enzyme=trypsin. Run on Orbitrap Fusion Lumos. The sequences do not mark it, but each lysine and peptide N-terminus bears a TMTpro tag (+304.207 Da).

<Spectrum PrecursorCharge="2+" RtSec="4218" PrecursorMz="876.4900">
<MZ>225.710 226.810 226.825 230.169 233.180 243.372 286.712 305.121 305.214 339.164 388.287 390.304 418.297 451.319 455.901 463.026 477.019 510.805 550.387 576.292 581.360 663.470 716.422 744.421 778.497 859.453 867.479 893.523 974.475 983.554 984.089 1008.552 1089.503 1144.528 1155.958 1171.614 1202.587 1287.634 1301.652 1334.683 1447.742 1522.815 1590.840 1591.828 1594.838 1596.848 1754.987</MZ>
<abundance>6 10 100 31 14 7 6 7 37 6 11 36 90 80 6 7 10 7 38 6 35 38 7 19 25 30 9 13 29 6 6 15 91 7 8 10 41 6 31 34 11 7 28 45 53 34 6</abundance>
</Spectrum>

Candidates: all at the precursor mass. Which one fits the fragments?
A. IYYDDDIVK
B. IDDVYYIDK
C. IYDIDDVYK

The answer is A, IYYDDDIVK. The b and y ion matches total 16 for A, 4 for B and 6 for C.

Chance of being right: 0.99
Labelled peaks: 305.214 is tag ion, 390.304 is a(1), 418.297 is b(1), 451.319 is y(1), 550.387 is y(2), 581.360 is b(2), 663.470 is y(3), 716.422 is a(3), 744.421 is b(3), 778.497 is y(4), 859.453 is b(4), 867.479 is parent-H2O^2, 893.523 is y(5), 974.475 is b(5), 1008.552 is y(6), 1089.503 is b(6), 1171.614 is y(7), 1202.587 is b(7), 1301.652 is b(8), 1334.683 is y(8)